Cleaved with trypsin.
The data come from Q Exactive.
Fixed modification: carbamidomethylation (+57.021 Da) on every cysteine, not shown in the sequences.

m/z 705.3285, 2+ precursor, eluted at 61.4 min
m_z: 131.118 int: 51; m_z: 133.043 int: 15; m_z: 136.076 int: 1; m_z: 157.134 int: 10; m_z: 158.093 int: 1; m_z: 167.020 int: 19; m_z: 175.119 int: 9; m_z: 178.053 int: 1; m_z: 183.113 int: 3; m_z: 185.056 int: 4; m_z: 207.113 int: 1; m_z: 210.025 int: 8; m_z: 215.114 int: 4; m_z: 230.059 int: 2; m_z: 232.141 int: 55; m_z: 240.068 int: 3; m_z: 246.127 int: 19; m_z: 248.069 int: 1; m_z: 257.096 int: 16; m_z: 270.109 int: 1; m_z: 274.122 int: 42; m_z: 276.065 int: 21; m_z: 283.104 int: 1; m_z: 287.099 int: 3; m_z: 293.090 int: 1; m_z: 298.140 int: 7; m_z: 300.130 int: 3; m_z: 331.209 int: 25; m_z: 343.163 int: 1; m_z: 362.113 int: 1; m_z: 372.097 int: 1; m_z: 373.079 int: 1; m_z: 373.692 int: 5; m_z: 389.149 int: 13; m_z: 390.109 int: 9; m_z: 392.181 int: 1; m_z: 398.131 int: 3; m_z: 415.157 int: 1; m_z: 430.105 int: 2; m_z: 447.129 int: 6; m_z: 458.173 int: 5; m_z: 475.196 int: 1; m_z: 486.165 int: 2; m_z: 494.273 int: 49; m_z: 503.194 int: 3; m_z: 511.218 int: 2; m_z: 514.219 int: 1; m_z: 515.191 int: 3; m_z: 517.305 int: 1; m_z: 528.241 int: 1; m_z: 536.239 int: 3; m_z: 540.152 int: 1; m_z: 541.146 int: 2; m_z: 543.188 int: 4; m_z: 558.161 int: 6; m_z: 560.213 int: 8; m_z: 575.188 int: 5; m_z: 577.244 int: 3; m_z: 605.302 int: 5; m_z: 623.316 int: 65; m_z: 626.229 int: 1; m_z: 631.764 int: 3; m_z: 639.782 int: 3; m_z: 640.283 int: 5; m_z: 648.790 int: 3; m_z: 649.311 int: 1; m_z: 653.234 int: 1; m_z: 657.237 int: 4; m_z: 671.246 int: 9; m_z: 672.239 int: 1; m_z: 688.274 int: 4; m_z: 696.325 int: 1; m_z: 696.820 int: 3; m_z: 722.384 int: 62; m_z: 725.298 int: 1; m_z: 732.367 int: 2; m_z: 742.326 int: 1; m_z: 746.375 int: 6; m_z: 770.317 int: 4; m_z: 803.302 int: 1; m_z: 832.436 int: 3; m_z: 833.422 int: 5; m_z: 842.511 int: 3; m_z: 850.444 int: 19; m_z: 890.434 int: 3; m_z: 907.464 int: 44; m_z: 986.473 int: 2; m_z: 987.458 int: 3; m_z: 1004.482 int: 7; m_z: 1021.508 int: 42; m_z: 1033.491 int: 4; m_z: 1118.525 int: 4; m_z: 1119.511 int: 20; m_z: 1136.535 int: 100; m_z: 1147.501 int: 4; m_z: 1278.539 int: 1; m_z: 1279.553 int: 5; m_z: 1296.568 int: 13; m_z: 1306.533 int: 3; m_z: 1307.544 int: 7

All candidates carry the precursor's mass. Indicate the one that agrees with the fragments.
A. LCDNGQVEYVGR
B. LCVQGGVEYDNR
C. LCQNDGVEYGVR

Final answer: A, LCDNGQVEYVGR.

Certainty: 99%
Annotation: y1 = 175.119 | y2 = 232.141 | y3 = 331.209 | y4 = 494.273 | y5 = 623.316 | y6 = 722.384 | y7 = 850.444 | y8 = 907.464 | y9 = 1021.508 | y10 = 1136.535 | y11 = 1296.568 | y11++ = 648.790 | b2 = 274.122 | b3 = 389.149 | b4 = 503.194 | b5 = 560.213 | b6 = 688.274 | y1-NH3 = 158.093 | y2-NH3 = 215.114 | y5-H2O = 605.302 | y7-H2O = 832.436 | y7-NH3 = 833.422 | y8-NH3 = 890.434 | y9-NH3 = 1004.482 | y10-H2O = 1118.525 | y10-NH3 = 1119.511 | y11-H2O++ = 639.782 | b4-NH3 = 486.165 | b5-NH3 = 543.188 | b6-NH3 = 671.246 | b7-NH3 = 770.317 | a2 = 246.127 | a4 = 475.196 | precursor-H2O++ = 696.325 | precursor-NH3++ = 696.820 | int CD-CO = 248.069 | int CD = 276.065 | int DNG = 287.099 | int NGQ = 300.130 | int CDN = 390.109 | int VEY = 392.181 | int DNGQ = 415.157 | int CDNG = 447.129 | imm(C(cam)) = 133.043 | imm(Y) = 136.076 | y11-H2O++ 13C = 640.283